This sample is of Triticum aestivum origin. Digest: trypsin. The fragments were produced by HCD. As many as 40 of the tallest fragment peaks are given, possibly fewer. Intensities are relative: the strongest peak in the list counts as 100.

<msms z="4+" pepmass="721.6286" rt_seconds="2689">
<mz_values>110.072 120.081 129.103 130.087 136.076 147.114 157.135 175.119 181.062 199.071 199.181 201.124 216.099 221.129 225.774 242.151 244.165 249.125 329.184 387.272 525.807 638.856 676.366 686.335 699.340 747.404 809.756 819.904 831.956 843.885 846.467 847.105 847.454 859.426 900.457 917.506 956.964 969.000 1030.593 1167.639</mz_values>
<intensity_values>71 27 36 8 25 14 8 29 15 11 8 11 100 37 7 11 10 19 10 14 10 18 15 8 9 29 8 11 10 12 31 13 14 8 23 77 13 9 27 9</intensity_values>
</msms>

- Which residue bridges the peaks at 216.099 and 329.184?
  A difference of 113.085 is observed; it matches leucine or isoleucine (L/I), residue mass 113.084.

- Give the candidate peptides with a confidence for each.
  SQIQTFLEHHGGPGVQHIAVASSDVLR
How sure: 0.99
Alternative assignments: none close

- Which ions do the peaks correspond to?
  {"imm(H)": 110.072, "imm(F)": 120.081, "y1": 175.119, "b2-NH3": 199.071, "b2": 216.099, "internal TF-CO": 221.129, "internal QI": 242.151, "internal TF": 249.125, "b3": 329.184, "y3": 387.272, "y6": 676.366, "y7": 747.404, "y23^3": 809.756, "y17^2": 831.956, "y8": 846.467, "y9": 917.506, "y19^2": 969.000, "y10": 1030.593, "y11": 1167.639}

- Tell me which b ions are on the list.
  b2 and b3.

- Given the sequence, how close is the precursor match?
  The calculated m/z equals 721.6270; accordingly, the error equals +2.3 ppm.

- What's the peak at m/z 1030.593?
  It is y10 at m/z 1030.593: the last 10 residues (IAVASSDVLR), charge 1+.